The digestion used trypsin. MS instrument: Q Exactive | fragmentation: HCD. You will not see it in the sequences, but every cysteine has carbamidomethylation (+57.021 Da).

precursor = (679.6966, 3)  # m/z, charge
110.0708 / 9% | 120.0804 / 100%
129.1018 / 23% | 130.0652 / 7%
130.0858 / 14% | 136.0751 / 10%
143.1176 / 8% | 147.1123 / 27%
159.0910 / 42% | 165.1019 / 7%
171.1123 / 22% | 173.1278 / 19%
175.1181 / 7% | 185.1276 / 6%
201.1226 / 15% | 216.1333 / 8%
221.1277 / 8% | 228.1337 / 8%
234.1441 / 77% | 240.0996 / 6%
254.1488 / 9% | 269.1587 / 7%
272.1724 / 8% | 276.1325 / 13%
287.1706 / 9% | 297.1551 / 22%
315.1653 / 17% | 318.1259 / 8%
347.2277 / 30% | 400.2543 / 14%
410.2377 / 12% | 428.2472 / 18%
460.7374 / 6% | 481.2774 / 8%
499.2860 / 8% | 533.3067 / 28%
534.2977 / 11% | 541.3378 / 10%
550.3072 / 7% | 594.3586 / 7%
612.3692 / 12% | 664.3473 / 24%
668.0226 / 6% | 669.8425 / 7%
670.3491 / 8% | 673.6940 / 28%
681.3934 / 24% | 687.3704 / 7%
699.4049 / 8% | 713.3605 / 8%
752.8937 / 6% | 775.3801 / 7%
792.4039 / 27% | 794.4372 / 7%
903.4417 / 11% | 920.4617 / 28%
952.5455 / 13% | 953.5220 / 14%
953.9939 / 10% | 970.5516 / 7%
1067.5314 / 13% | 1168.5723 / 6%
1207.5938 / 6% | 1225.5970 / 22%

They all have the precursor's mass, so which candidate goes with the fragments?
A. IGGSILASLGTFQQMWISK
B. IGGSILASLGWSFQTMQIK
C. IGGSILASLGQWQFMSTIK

The answer is A. b and y ions matched: 21 for A, 12 for B and 12 for C.

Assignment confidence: near certain
Peak annotations: 120.0804 -> immonium F, 129.1018 -> y1-H2O+, 130.0858 -> y1-NH3+, 143.1176 -> a2+, 147.1123 -> y1+, 159.0910 -> immonium W, 171.1123 -> b2+, 173.1278 -> int SI-CO, 185.1276 -> int LA, 201.1226 -> int SI, 216.1333 -> y2-H2O+, 228.1337 -> b3+, 234.1441 -> y2+, 276.1325 -> int FQ, 287.1706 -> a4+, 297.1551 -> b4-H2O+, 315.1653 -> b4+, 318.1259 -> int MW, 347.2277 -> y3+, 400.2543 -> a5+, 410.2377 -> b5-H2O+, 428.2472 -> b5+, 460.7374 -> y7++, 533.3067 -> y4+, 541.3378 -> b6+, 594.3586 -> b7-H2O+, 612.3692 -> b7+, 664.3473 -> y5+, 669.8425 -> y11++, 670.3491 -> y11++ iso1, 673.6940 -> precursor-H2O+++, 681.3934 -> b8-H2O+, 699.4049 -> b8+, 713.3605 -> y12++, 775.3801 -> y6-NH3+, 792.4039 -> y6+, 903.4417 -> y7-NH3+, 920.4617 -> y7+, 952.5455 -> b11-H2O+, 953.9939 -> y18-NH3++, 970.5516 -> b11+, 1067.5314 -> y8+, 1168.5723 -> y9+, 1207.5938 -> y10-H2O+, 1225.5970 -> y10+